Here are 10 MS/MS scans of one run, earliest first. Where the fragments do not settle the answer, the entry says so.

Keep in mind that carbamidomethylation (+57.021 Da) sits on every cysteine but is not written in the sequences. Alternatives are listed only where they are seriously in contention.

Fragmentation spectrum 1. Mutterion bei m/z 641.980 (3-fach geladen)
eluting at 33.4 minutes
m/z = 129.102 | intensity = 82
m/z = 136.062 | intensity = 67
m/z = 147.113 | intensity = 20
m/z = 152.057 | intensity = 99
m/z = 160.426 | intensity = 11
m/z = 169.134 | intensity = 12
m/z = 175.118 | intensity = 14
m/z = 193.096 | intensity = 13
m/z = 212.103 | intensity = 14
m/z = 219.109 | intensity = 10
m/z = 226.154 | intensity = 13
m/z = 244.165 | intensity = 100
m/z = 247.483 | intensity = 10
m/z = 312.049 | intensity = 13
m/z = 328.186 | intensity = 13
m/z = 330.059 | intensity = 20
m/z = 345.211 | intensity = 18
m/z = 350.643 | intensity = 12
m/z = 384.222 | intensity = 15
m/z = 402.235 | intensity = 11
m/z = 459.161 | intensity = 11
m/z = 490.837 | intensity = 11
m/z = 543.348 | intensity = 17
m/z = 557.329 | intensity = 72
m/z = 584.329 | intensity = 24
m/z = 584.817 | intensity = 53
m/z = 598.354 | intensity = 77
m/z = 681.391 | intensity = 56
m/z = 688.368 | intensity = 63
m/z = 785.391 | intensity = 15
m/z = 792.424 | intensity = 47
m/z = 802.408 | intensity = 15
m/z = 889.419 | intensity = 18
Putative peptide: KTEVVMNSQQT(ph)PVGTPK (0.98)
Molecular formula: C78H135N22O30PS | Explained intensity: 56% | Protein match: Paralemmin-1 (PALM, O75781) | Measured neutral mass: 1922.918 Da
Explained peaks: 129.102 (y1-H2O), 147.113 (y1), 226.154 (y2-H2O), 244.165 (y2), 328.186 (y3-NH3), 345.211 (y3), 384.222 (y4-H2O), 402.235 (y4), 557.329 (b5), 598.354 (y6), 681.391 (y7-H3PO4), 688.368 (b6), 785.391 (b7-NH3), 802.408 (b7), 889.419 (b16++)

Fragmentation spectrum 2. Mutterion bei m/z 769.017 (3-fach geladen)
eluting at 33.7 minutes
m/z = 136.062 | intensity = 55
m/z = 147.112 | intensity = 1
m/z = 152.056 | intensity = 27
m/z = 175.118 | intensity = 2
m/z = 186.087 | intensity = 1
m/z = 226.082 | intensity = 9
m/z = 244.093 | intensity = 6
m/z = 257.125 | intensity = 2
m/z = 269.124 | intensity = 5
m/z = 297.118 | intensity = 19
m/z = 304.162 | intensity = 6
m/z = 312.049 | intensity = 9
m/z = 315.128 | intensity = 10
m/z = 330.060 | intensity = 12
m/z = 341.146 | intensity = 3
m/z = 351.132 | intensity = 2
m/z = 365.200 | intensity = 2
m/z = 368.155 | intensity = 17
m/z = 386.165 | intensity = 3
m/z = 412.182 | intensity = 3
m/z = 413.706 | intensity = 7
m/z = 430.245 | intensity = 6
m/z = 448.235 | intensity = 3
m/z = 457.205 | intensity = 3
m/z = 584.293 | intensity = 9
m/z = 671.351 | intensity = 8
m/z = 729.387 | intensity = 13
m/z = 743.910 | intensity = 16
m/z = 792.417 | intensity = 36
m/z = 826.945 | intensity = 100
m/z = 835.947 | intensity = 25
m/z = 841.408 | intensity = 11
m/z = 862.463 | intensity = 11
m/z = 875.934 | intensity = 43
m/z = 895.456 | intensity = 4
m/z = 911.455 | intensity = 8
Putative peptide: ENAAAPS(ph)PVRAPAPS(ph)PAKEER (0.90)
Molecular formula: C91H151N29O37P2 | Explained intensity: 33% | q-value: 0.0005 | Protein match: Paralemmin-1 (PALM, O75781) | Measured neutral mass: 2304.029 Da
Explained peaks: 175.118 (y1), 226.082 (b2-H2O), 244.093 (b2), 257.125 (internal NAA), 297.118 (b3-H2O), 304.162 (y2), 315.128 (b3), 365.200 (y6++), 368.155 (b4-H2O), 386.165 (b4), 448.235 (y8-H3PO4++), 457.205 (b5), 729.387 (y6), 743.910 (y14-H3PO4++), 875.934 (y16-H3PO4++), 895.456 (y8-H3PO4), 911.455 (y17-H3PO4++)

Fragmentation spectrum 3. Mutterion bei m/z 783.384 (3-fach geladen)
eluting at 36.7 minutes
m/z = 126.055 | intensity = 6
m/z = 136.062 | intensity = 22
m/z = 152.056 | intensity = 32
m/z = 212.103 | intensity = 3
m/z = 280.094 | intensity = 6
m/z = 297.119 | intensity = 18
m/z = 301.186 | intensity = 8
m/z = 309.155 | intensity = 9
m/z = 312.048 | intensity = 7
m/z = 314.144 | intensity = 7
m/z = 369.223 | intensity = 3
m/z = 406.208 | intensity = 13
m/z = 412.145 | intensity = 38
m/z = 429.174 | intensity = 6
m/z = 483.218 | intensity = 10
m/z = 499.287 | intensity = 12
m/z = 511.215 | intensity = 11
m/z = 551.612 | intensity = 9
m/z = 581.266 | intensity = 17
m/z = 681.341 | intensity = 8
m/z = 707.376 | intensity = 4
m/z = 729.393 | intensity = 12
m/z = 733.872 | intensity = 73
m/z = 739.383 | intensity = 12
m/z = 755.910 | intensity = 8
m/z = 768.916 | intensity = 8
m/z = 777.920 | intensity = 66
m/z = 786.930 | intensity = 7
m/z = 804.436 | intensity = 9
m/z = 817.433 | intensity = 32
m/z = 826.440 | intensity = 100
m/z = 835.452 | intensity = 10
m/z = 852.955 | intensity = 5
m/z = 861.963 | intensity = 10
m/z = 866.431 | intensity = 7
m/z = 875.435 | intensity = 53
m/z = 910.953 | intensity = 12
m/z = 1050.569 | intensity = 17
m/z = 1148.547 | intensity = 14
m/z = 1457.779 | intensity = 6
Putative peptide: QGQDVAPPPNPVPQRTS(ph)PTGPK (0.80); or QGQDVAPPPNPVPQRT(ph)SPTGPK (0.10)
The doubt is over which residue is modified.
Protein match: Isoform 2 of Microtubule-associated protein RP/EB family member 3 (MAPRE3, Q9UPY8-2) | Measured neutral mass: 2347.130 Da
Explained peaks for the first candidate: 212.103 (internal PN), 297.119 (b3-NH3), 301.186 (y3), 309.155 (internal PPN), 314.144 (b3), 406.208 (internal PPPN), 412.145 (b4-NH3), 429.174 (b4), 499.287 (y5), 511.215 (b5-NH3), 581.266 (b6-H2O), 729.393 (y14-H3PO4++), 777.920 (y15-H3PO4++), 826.440 (y16-H3PO4++), 861.963 (y17-H3PO4++), 866.431 (y16-H2O++), 875.435 (y16++), 910.953 (y17++), 1050.569 (y10-H3PO4), 1148.547 (y10), 1457.779 (y14-H3PO4)

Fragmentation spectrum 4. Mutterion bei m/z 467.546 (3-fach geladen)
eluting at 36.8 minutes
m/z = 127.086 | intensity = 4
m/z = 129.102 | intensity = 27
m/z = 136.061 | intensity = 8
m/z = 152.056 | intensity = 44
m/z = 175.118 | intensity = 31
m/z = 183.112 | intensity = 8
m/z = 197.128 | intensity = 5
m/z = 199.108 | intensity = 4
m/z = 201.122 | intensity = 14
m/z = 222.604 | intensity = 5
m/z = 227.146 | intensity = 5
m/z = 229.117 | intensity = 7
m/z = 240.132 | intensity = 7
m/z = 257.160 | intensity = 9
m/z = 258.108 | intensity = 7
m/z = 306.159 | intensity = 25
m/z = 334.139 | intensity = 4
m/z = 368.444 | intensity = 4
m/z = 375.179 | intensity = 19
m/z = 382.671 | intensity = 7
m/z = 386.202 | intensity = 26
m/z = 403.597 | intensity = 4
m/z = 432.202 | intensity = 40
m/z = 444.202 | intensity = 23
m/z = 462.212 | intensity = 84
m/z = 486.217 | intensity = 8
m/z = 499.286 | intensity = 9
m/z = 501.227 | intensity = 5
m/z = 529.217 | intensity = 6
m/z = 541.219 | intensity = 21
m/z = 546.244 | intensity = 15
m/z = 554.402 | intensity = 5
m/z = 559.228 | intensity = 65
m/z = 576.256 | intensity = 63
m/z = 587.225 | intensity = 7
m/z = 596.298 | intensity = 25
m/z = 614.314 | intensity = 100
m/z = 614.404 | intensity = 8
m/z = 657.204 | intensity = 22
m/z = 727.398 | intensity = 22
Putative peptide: KQELDLNSS(ph)MR (0.90); or KQELDLNS(ph)SMR (0.05)
The doubt is over which residue is modified.
Molecular formula: C53H94N17O23PS | Explained intensity: 60% | Protein match: Protein PALS1 (PALS1, Q8N3R9) | Measured neutral mass: 1399.616 Da
Explained peaks for the first candidate: 175.118 (y1), 201.122 (internal LD-CO), 229.117 (internal LD), 240.132 (b2-NH3), 257.160 (b2), 258.108 (internal QE), 306.159 (y2), 375.179 (y3-H3PO4), 386.202 (b3), 462.212 (y4-H3PO4), 486.217 (internal QELD), 499.286 (b4), 576.256 (y5-H3PO4), 596.298 (b5-H2O), 614.314 (b5), 657.204 (y5-NH3), 727.398 (b6)

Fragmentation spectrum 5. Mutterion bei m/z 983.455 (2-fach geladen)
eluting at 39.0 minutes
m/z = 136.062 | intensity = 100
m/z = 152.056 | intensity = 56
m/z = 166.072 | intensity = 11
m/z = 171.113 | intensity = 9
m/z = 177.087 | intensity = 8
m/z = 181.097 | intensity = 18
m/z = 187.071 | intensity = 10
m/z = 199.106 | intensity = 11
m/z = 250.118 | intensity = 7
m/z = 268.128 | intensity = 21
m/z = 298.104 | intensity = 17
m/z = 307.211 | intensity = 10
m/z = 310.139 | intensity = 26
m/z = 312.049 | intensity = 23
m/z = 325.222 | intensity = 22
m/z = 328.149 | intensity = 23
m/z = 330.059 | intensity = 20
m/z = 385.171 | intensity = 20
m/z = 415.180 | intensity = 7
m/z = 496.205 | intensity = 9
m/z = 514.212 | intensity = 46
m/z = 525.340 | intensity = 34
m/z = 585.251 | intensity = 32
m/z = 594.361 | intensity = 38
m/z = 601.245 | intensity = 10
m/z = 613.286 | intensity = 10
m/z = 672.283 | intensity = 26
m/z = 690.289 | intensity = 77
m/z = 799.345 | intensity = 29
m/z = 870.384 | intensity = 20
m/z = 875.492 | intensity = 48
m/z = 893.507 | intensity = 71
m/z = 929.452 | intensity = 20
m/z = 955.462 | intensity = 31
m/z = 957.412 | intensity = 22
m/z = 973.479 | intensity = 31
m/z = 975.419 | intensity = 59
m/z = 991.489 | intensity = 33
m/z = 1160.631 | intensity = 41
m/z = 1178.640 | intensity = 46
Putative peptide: KPVTVS(ph)PTTPTSPTEGEAS (0.90)
Molecular formula: C80H133N20O35P | Explained intensity: 59% | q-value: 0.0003 | Protein match: Cytoplasmic dynein 1 light intermediate chain 1 (DYNC1LI1, Q9Y6G9) | Measured neutral mass: 1964.895 Da
Explained peaks: 171.113 (internal PT-CO), 177.087 (y2), 181.097 (internal PT-H2O), 187.071 (internal EG), 199.106 (internal PT), 307.211 (b3-H2O), 310.139 (internal PTE-H2O), 325.222 (b3), 328.149 (internal PTE), 385.171 (internal PTEG), 415.180 (internal SPTE), 514.212 (internal PTEGE), 525.340 (b5), 585.251 (internal PTEGEA), 594.361 (b6-H3PO4), 672.283 (y7-H2O), 690.289 (y7), 893.507 (b9-H3PO4), 957.412 (y10-H2O), 973.479 (b9-H2O), 975.419 (y10), 991.489 (b9), 1178.640 (b12-H3PO4)

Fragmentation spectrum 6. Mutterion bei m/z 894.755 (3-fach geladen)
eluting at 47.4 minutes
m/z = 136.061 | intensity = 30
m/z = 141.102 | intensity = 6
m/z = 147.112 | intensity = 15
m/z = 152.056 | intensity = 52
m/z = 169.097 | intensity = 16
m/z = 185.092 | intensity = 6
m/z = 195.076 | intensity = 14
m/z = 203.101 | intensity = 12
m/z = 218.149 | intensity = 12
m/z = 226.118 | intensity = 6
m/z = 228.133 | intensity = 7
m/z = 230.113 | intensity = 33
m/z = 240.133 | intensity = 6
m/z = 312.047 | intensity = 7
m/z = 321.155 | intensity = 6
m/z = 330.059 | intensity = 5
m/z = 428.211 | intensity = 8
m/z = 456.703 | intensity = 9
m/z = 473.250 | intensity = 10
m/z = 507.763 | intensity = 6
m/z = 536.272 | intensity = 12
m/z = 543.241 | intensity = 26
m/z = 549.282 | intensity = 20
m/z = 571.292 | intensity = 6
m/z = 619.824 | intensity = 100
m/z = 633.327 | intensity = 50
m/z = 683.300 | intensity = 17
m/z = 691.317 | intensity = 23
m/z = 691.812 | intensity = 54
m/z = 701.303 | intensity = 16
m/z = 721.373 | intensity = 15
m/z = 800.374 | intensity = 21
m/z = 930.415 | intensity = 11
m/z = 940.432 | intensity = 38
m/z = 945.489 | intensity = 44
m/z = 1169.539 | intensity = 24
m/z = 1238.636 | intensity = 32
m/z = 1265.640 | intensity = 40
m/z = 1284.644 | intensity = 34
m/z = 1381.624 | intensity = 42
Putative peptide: TQPSSGVDSAVGTLPAT(ph)SPQSTSVQAK picked at isotope +1 (0.25); or HPWPTNVLLYGS(ph)LVS(ph)AGDALQQR (0.20)
Measured neutral mass: 2681.243 Da (M+1 peak)
Explained peaks for the first candidate: 147.112 (y1), 218.149 (y2), 228.133 (internal AVG), 230.113 (b2), 428.211 (internal PSSGV), 473.250 (y9++), 507.763 (y10-H2O++), 543.241 (internal PSSGVD), 691.317 (y13++), 930.415 (b10), 945.489 (y9), 1169.539 (b13-H2O), 1381.624 (y13)

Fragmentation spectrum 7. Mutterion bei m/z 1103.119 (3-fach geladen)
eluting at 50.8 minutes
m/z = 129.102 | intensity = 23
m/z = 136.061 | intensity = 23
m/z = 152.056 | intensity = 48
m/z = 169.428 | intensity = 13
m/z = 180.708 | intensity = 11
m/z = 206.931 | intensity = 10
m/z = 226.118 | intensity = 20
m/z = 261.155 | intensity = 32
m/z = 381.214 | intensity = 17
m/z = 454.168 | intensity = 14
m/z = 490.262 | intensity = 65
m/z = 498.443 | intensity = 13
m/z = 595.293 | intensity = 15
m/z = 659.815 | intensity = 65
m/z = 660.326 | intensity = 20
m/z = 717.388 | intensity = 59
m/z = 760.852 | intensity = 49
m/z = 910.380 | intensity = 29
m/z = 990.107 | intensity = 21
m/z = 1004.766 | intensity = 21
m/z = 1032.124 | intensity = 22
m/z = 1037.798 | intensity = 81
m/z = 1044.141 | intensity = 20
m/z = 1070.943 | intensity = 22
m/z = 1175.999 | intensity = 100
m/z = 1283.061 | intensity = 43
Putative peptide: T(ph)PLSFTNPLHSDDS(ph)DSDERNSDGAVTQNK (0.25); or TPLS(ph)FTNPLHSDDS(ph)DSDERNSDGAVTQNK (0.10); or T(ph)PLSFTNPLHS(ph)DDSDSDERNSDGAVTQNK (0.10); or TPLSFTNPLHS(ph)DDS(ph)DSDERNSDGAVTQNK (0.10)
The doubt is over which residue is modified.
Measured neutral mass: 3306.335 Da
Explained peaks for the first candidate: 129.102 (y1-H2O), 261.155 (y2), 381.214 (b4-H3PO4), 490.262 (y4), 595.293 (y11++), 659.815 (y12++), 717.388 (y7), 760.852 (y14++), 910.380 (y17-H3PO4++)

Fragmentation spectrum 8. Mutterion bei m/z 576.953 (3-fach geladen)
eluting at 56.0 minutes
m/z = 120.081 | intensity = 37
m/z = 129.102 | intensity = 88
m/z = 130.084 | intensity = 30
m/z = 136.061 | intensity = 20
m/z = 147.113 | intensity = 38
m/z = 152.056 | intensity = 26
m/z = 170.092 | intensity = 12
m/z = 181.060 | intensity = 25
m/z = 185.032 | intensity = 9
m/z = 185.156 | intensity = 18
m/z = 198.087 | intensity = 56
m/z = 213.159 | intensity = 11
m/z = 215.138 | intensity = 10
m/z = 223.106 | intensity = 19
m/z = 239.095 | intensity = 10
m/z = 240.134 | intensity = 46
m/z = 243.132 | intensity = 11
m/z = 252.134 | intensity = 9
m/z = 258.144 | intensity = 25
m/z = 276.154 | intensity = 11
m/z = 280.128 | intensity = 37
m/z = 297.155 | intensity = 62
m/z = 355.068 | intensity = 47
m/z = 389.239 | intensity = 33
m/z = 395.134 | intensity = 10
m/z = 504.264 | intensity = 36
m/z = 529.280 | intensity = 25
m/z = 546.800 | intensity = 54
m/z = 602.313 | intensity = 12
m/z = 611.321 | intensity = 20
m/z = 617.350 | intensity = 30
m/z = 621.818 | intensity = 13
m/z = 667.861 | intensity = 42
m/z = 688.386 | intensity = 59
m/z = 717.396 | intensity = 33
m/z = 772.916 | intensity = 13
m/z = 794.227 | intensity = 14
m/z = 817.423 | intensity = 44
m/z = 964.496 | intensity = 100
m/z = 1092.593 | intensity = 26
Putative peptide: S(ph)QVIEKFEALDIEK (0.99)
Molecular formula: C74H122N17O28P | Explained intensity: 74% | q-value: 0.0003 | Protein match: Myosin phosphatase Rho-interacting protein (MPRIP, Q6WCQ1) | Measured neutral mass: 1727.837 Da
Explained peaks: 120.081 (imm. F), 129.102 (y1-H2O), 130.084 (y1-NH3), 147.113 (y1), 198.087 (b2-H3PO4), 213.159 (internal VI), 215.138 (internal IE-CO), 243.132 (internal IE), 258.144 (y2-H2O), 276.154 (y2), 297.155 (b3-H3PO4), 389.239 (y3), 395.134 (b3), 504.264 (y4), 546.800 (y9++), 602.313 (y10-H2O++), 611.321 (y10++), 617.350 (y5), 621.818 (b11-H3PO4++), 667.861 (y11++), 688.386 (y6), 717.396 (y12++), 772.916 (y13-NH3++), 817.423 (y7), 964.496 (y8), 1092.593 (y9)

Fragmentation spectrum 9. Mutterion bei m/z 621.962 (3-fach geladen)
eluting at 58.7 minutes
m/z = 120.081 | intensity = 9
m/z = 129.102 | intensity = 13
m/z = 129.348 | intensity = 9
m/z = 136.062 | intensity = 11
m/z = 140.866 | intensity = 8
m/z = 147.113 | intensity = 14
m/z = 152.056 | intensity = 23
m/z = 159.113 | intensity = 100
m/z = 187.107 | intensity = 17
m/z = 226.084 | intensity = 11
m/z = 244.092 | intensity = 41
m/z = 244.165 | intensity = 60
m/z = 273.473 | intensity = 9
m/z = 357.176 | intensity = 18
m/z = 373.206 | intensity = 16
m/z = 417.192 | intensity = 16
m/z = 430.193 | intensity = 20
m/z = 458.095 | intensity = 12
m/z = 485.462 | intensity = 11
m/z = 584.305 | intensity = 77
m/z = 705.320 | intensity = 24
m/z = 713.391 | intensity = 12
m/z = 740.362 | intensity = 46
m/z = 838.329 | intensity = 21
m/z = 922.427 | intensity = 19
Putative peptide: SVNEILGLAESS(ph)PNEPK (0.85); or SVNEILGLAES(ph)SPNEPK (0.15)
The doubt is over which residue is modified.
Molecular formula: C76H127N20O32P | Explained intensity: 75% | Protein match: Caspase activity and apoptosis inhibitor 1 (CAAP1, Q9H8G2) | Measured neutral mass: 1862.864 Da
Explained peaks for the first candidate: 129.102 (y1-H2O), 147.113 (y1), 159.113 (a2), 187.107 (b2), 226.084 (internal NE-H2O), 244.092 (internal NE), 244.165 (y2), 357.176 (internal NEI), 373.206 (y3), 430.193 (b4), 584.305 (y5), 713.391 (b7), 740.362 (y7-H3PO4), 838.329 (y7)

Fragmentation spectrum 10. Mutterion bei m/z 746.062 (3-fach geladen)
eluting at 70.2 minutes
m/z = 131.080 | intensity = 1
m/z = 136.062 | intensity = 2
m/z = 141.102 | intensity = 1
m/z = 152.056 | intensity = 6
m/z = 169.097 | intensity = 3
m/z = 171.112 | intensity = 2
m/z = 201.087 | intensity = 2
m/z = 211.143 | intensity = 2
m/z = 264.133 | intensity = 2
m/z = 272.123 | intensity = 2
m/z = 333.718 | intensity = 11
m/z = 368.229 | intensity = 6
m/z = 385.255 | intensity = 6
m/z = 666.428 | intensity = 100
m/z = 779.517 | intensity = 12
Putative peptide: VAAQS(ph)PPSPASAEALLPALPLR (0.30); or VAAQSPPS(ph)PASAEALLPALPLR (0.25); or VAAQSPPSPAS(ph)AEALLPALPLR (0.05)
The doubt is over which residue is modified.
Measured neutral mass: 2235.164 Da
Explained peaks for the first candidate: 141.102 (internal PA-CO), 169.097 (internal PA), 171.112 (b2), 201.087 (internal AE), 211.143 (internal LP), 272.123 (internal AEA), 333.718 (y6++), 368.229 (y3-NH3), 385.255 (y3), 666.428 (y6), 779.517 (y7)

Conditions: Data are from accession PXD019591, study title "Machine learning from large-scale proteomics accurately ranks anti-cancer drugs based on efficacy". In terms of species, the sample is from Homo sapiens. Conditions of this sample: material: cancer cell line. Protein digestion was performed with trypsin. Instrument = Q Exactive Plus.